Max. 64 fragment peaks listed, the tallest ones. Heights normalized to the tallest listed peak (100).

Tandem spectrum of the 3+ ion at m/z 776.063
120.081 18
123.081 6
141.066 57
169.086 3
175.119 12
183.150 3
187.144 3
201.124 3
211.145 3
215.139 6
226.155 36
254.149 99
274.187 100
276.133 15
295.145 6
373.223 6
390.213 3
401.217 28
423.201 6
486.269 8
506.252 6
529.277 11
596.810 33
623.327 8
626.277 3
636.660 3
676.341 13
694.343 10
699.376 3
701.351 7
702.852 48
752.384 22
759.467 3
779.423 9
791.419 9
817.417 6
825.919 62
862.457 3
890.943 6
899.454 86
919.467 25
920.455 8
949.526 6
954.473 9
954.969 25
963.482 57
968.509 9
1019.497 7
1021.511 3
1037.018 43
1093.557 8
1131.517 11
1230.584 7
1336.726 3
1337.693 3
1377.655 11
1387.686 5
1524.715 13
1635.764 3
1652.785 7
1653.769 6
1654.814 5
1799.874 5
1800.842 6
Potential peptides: {"[Carbamyl]-PLFQFFVPDALNDRHPDVR": "99%"}
Formula: C107H156N30O29
Bond coverage: 13 of 18
Source protein: Stalled ribosome sensor GCN1 (GCN1, Q92616)
Position in protein: 1255-1273
Observed mass: 2325.167 Da
Fragment ions: {"y2": 274.187, "b2": 254.149, "y15++": 899.454, "y14++": 825.919, "b1": 141.066, "y16++": 963.482, "y12++": 702.852, "y17++": 1037.018, "a2": 226.155, "y10++": 596.810, "b3": 401.217, "y16-NH3++": 954.969, "y13++": 752.384, "F immonium": 120.081, "int(FQ)": 276.133, "b5": 676.341, "y1": 175.119, "b4": 529.277, "y12-NH3++": 694.343, "y6": 779.423, "y16-H2O++": 954.473, "y5": 623.327, "y18++": 1093.557, "y4": 486.269, "int(FF)": 295.145, "a3": 373.223, "int(FQF)": 423.201, "y15-NH3++": 890.943, "int(PDALND)": 626.277, "y6++": 390.213}
Likely also present: PITEM[Oxidation]LPGILSQLGADSLTSLR (3+, m/z 776.76): b2 211.145, b6 701.351, y7 791.419, y8 862.457, b9 968.509

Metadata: This sample is of Homo sapiens origin. Enzymatic digestion was performed using trypsin. These are HCD spectra.